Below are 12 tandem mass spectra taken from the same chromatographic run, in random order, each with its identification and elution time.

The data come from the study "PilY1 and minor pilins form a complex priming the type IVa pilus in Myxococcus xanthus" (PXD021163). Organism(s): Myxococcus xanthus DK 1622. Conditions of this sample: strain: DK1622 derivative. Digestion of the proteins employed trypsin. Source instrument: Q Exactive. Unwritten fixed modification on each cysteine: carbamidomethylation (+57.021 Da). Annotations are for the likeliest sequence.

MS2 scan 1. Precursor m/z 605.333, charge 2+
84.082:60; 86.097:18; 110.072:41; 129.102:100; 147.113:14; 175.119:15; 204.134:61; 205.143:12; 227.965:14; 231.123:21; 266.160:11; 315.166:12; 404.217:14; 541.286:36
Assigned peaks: y1 at 147.113, y2 at 204.134, y4 at 404.217, y10^2+ at 541.286, b2 at 266.160, y1-18 at 129.102, y3-18 at 315.166, imm K-17 at 84.082, imm L/I at 86.097, imm H at 110.072
Top hit: KHADQLIAEGK
Estimated confidence: secure, 99%
Next best: none in contention
Recorded at 11.2 min

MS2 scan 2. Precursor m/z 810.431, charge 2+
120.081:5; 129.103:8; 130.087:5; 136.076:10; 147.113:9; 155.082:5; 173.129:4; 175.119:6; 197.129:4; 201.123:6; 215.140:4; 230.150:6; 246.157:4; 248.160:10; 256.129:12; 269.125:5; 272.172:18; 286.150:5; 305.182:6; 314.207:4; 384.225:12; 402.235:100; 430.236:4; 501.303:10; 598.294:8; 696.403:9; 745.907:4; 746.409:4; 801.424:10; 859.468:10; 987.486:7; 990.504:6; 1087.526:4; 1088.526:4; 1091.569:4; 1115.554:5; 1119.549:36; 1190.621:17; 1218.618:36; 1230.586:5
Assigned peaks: y1 at 147.113, y2 at 248.160, y3 at 305.182, y4 at 402.235, y5 at 501.303, y13^2+ at 745.907, b2 at 286.150, b6 at 696.403, b7 at 859.468, b7^2+ at 430.236, b8 at 990.504, b9 at 1119.549, b10 at 1218.618, y1-18 at 129.103, y1-17 at 130.087, y2-18 at 230.150, y4-18 at 384.225, b2-17 at 269.125, a10 at 1190.621, precursor-18^2+ at 801.424, int PG at 155.082, int PV at 197.129, int PGT at 256.129, imm Y at 136.076, y13^2+ isotope at 746.409
Top hit: ERTPVIYMEVPGTK
Estimated confidence: probable, 90%
Next best: none in contention
Recorded at 54.9 min

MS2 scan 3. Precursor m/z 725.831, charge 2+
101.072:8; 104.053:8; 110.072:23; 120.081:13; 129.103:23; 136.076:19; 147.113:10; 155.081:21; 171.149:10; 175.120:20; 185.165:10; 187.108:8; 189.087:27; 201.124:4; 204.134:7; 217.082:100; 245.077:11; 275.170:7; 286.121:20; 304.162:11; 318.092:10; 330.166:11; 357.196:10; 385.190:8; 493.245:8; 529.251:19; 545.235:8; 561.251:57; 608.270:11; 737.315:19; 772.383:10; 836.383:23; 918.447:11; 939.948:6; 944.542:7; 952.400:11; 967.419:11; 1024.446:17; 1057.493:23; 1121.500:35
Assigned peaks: y1 at 147.113, y2 at 204.134, y3 at 275.170, y5 at 493.245, y6 at 608.270, y7 at 737.315, y8 at 836.383, y9 at 967.419, y10 at 1024.446, y11 at 1121.500, y11^2+ at 561.251, b2 at 217.082, b3 at 330.166, y1-18 at 129.103, y2-17 at 187.108, y8-64 at 772.383, y11-64 at 1057.493, y11-64^2+ at 529.251, a2 at 189.087, int PG at 155.081, int ED at 245.077, int PGM at 286.121, int PGMV at 385.190, imm M at 104.053
Top hit: SELPGMVEDAM[+15.9949]AGK
Estimated confidence: probable, 85%
Next best: SELPGMVEDAMSGK (outside chance, 15%)
More than one peptide fits the precursor and some of the fragments.
Recorded at 45.8 min

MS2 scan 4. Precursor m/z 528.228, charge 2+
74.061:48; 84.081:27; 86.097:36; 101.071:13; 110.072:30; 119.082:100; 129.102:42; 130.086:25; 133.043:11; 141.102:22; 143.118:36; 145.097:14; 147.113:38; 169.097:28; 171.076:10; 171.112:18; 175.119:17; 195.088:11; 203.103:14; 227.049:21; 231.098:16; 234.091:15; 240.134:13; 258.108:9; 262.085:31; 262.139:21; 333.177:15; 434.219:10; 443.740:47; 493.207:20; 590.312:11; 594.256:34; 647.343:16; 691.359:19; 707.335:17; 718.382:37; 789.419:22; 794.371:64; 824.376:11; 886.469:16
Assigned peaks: y1 at 147.113, y3 at 333.177, y4 at 493.207, y5 at 594.256, y6 at 707.335, y7 at 794.371, b2 at 262.085, y1-18 at 129.102, y1-17 at 130.086, a1 at 74.061, a2 at 234.091, imm K-17 at 84.081, imm L/I at 86.097, imm C(cam) at 133.043
Top hit: TCSLTCGEK
Estimated confidence: secure, 99%
Next best: none in contention
Recorded at 11.0 min

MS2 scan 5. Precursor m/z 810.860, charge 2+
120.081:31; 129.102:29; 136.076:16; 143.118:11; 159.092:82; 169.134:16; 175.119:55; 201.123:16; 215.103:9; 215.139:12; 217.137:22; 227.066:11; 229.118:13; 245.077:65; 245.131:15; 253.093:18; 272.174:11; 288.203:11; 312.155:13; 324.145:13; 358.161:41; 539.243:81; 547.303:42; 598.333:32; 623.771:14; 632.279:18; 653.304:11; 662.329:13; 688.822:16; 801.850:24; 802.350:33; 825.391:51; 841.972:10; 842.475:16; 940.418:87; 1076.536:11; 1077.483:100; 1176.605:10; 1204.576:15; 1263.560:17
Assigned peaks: y1 at 175.119, y2 at 288.203, y4 at 547.303, y5 at 662.329, y6 at 825.391, y7 at 940.418, y8 at 1077.483, y8^2+ at 539.243, y9 at 1263.560, y9^2+ at 632.279, y10^2+ at 688.822, b2 at 245.077, b3 at 358.161, y9-17^2+ at 623.771, b2-18 at 227.066, precursor-18^2+ at 801.850, precursor-17^2+ at 802.350, int DL-28 at 201.123, int ML-28 at 217.137, int DL at 229.118, int ML at 245.131, int HD at 253.093, int WH at 324.145, imm Y at 136.076, imm W at 159.092
Top hit: EDLWHDYDQMLR
Estimated confidence: secure, 99%
Next best: none in contention
Recorded at 72.0 min

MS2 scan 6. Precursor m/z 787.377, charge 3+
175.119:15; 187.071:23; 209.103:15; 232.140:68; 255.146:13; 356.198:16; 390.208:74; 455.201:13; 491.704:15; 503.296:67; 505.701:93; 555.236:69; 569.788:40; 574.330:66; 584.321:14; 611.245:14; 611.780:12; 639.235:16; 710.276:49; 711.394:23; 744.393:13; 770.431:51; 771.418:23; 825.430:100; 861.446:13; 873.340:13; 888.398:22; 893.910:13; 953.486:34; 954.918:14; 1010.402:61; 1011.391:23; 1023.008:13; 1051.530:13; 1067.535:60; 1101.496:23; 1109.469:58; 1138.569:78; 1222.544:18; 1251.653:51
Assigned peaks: y1 at 175.119, y2 at 232.140, y4 at 390.208, y5 at 503.296, y6 at 574.330, y7 at 711.394, y7^2+ at 356.198, y9 at 825.430, y10 at 953.486, y11 at 1067.535, y12 at 1138.569, y12^2+ at 569.788, y13 at 1251.653, y15^2+ at 744.393, y17^2+ at 861.446, y20^2+ at 1023.008, b2 at 187.071, b6 at 639.235, b7 at 710.276, b8 at 873.340, b9 at 1010.402, b9^2+ at 505.701, b10 at 1109.469, b10^2+ at 555.236, b11 at 1222.544, b11^2+ at 611.780, b17^2+ at 893.910, a6 at 611.245, int AH at 209.103
Top hit: DAEDAHAYHVIANQGGHAIGTGR
Estimated confidence: secure, 99%
Next best: none in contention
Recorded at 31.9 min

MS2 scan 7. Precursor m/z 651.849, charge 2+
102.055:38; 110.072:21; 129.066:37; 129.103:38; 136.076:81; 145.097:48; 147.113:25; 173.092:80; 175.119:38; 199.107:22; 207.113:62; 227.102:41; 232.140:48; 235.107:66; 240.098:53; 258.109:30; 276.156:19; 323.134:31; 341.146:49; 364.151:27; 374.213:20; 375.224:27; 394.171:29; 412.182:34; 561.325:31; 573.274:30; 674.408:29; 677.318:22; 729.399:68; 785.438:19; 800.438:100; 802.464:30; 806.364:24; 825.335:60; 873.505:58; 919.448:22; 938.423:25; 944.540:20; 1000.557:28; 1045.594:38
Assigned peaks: y1 at 147.113, y2 at 276.156, y3 at 375.224, y5 at 561.325, y6 at 674.408, y7 at 802.464, y8 at 873.505, y9 at 944.540, y10 at 1045.594, b2 at 258.109, y1-18 at 129.103, y7-17 at 785.438, b2-18 at 240.098, b3-18 at 341.146, b4-18 at 412.182, a1 at 102.055
Top hit: EQTAAQLSVVEK
Estimated confidence: secure, 99%
Next best: none in contention
Recorded at 33.4 min

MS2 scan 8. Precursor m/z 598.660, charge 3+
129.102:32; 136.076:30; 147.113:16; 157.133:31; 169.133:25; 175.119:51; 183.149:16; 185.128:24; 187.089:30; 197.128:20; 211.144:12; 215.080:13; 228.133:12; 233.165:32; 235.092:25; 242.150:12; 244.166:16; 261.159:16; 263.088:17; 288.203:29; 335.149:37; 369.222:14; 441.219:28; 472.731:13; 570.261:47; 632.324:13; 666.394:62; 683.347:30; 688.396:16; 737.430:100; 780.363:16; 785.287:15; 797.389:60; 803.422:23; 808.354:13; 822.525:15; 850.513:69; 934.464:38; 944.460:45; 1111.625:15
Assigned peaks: y1 at 175.119, y3 at 441.219, y4 at 570.261, y5 at 683.347, y6 at 797.389, y7 at 944.460, y7^2+ at 472.731, b6 at 666.394, b7 at 737.430, b7^2+ at 369.222, b8 at 850.513, b10 at 1111.625, y6-17 at 780.363, a8 at 822.525, int AL-28 at 157.133, int IP-28 at 183.149, int AL at 185.128, int IP at 211.144, int NI at 228.133, int LF-28 at 233.165, int LF at 261.159
Top hit: LRIPADALFNIEHER
Estimated confidence: secure, 99%
Next best: none in contention
Recorded at 70.0 min

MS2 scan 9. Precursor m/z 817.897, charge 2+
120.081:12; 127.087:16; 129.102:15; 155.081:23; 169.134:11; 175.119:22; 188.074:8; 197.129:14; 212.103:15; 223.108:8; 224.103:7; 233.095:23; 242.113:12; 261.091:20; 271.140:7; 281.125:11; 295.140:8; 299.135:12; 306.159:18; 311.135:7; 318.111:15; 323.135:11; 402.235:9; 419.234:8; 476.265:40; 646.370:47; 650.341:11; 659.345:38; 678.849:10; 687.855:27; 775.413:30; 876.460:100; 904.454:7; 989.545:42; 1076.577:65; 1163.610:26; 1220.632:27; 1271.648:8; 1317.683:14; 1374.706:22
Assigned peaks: y1 at 175.119, y2 at 306.159, y4 at 476.265, y6 at 646.370, y7 at 775.413, y8 at 876.460, y9 at 989.545, y10 at 1076.577, y11 at 1163.610, y12 at 1220.632, y13 at 1317.683, y13^2+ at 659.345, y14 at 1374.706, y14^2+ at 687.855, b2 at 261.091, b3 at 318.111, y13-18^2+ at 650.341, y14-18^2+ at 678.849, a2 at 233.095, int GP-28 at 127.087, int GP at 155.081, int GPG at 212.103, int PGS-18 at 224.103, int PGS at 242.113, int GPGS at 299.135
Top hit: MEGPGSSITEGIGIMR
Estimated confidence: secure, 99%
Next best: none in contention
Recorded at 68.7 min

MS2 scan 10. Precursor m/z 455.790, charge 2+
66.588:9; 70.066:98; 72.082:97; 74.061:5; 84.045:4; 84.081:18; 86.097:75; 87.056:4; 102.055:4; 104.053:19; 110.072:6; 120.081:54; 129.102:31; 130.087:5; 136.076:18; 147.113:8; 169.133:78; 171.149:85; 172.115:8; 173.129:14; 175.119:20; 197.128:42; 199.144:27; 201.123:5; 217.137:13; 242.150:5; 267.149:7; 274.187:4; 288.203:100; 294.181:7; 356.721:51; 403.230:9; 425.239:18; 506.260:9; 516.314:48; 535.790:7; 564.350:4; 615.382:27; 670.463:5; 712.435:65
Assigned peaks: y1 at 175.119, y2 at 288.203, y3 at 403.230, y4 at 516.314, y5 at 615.382, y6 at 712.435, y6^2+ at 356.721, b2 at 199.144, a2 at 171.149, int VP-28 at 169.133, int VP at 197.128, int PVLD at 425.239, imm P at 70.066, imm V at 72.082, imm L/I at 86.097
Top hit: VVPVLDLR
Estimated confidence: secure, 99%
Next best: none in contention
Recorded at 61.5 min

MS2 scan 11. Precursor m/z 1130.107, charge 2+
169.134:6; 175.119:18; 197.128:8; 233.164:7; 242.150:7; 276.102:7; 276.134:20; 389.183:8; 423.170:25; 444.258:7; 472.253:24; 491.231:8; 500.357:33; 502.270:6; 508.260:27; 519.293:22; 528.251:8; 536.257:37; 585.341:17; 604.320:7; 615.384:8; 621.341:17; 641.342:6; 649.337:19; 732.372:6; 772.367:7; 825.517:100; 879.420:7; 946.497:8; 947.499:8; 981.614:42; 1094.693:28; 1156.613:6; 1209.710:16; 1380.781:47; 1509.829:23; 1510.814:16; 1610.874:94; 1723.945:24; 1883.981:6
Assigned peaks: y1 at 175.119, y4 at 500.357, y5 at 615.384, y7 at 825.517, y9 at 981.614, y10 at 1094.693, y11 at 1209.710, y13 at 1380.781, y14 at 1509.829, y15 at 1610.874, y16 at 1723.945, b3 at 276.134, b4 at 423.170, b5 at 536.257, b6 at 649.337, b8 at 879.420, b5-64 at 472.253, b6-64 at 585.341, b7-18 at 732.372, a5 at 508.260, a6 at 621.341, int VP-28 at 169.134, int VP at 197.128, int GAM[+15.9949] at 276.102, int GAM[+15.9949]L at 389.183
Top hit: FGAM[+15.9949]LITEGNDIGVPLDLVLR
Estimated confidence: secure, 99%
Next best: none in contention
Recorded at 116.8 min

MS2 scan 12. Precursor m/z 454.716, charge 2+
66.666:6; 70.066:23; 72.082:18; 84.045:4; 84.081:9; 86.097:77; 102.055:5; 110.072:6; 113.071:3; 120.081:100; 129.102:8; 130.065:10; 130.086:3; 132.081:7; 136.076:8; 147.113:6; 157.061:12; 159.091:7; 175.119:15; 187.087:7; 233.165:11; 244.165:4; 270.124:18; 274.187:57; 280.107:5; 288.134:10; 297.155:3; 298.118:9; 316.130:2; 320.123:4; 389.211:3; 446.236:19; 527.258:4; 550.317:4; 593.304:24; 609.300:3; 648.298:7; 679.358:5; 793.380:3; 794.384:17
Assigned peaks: y1 at 175.119, y2 at 274.187, y3 at 389.211, y4 at 446.236, y5 at 593.304, y5^2+ at 297.155, b2 at 316.130, b2-18 at 298.118, a1 at 102.055, a2 at 288.134, int FGD at 320.123, imm V at 72.082, imm E-18 at 84.045, imm F at 120.081, imm W at 159.091
Top hit: EWFGDVR
Estimated confidence: secure, 99%
Next best: none in contention
Recorded at 47.3 min